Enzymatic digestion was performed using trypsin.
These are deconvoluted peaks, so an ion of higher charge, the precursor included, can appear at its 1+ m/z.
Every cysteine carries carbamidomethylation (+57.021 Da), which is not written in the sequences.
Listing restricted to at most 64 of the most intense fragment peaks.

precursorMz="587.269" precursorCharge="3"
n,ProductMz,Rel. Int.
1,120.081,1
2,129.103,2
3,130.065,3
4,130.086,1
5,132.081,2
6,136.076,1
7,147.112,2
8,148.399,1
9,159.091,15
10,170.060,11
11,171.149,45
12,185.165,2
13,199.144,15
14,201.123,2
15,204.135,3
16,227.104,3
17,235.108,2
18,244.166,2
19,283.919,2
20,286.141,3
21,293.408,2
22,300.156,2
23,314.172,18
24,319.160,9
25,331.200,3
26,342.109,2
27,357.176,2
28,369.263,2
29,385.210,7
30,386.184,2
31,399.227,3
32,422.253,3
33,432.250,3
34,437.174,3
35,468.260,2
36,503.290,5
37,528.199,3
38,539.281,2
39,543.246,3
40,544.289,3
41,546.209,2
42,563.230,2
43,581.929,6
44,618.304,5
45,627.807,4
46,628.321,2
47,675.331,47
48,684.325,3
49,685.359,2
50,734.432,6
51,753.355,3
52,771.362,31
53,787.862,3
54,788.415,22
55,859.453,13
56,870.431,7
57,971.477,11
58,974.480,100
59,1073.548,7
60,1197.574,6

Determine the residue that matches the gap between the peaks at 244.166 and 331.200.
Gap of 87.034 observed, consistent with residue mass 87.032 for serine (S).

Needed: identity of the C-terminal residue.
K (lysine).

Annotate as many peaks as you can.
m/z 147.112: y1 +K
m/z 244.166: y2 +P
m/z 331.200: y3 +S
m/z 468.260: y4 +H
m/z 684.325: y6 +TD
m/z 771.362: y7 +S
m/z 386.184: y7++
m/z 870.431: y8 +V
m/z 971.477: y9 +T
m/z 1197.574: y11 +PE
m/z 627.807: y12++ +G
m/z 563.230: b5
m/z 129.103: y1-H2O
m/z 130.086: y1-NH3
m/z 314.172: y3-NH3
m/z 753.355: y7-H2O
m/z 437.174: int(DHSP)
m/z 120.081: F immonium
m/z 159.091: W immonium

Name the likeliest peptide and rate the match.
WGDFGPETVSTDHSPK
Chance of being right: 99%

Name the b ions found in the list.
b5.

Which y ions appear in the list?
y1, y2, y3, y4, y6, y7, y8, y9, y11 and y12.